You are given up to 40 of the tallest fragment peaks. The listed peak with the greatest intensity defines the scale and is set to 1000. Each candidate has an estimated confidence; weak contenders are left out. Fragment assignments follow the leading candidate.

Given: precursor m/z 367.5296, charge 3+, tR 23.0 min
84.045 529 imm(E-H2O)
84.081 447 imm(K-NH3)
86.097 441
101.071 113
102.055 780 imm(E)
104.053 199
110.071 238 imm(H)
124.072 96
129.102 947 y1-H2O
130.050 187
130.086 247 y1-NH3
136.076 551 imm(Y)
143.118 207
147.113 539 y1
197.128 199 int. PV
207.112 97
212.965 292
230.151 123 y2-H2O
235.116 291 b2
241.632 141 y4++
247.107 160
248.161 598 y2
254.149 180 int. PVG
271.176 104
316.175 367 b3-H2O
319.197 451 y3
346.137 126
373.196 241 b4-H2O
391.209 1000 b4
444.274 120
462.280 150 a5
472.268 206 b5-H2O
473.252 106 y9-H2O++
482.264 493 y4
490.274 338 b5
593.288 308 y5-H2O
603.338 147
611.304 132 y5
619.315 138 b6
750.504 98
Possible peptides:
  HPVGVEYATK, 0.99
Modified residues: none
Molecular formula: C50H77N13O15
Calculated mass: 1099.5662 Da
Share of listed intensity explained: 80%
Bonds covered: 7 of 9
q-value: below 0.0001
From protein: Haloacid dehalogenase-like hydrolase domain-containing protein 3 (HDHD3, Q5E9D6)
Residues: 23-32
Organism: Bos taurus
Precursor neutral mass: 1099.567 Da
Residues the ladder does not order: H1-P2, V3-G4

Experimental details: The sample was prepared from Bos taurus. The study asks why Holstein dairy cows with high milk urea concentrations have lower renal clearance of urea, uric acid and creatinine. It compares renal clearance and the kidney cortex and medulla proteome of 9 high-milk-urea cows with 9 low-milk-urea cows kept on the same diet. Sample details: strain: German Holstein; material: kidney cortex and medulla; medium: total mixed ration, 15% crude protein. The peptides result from digestion with trypsin. Recorded on Q Exactive HF.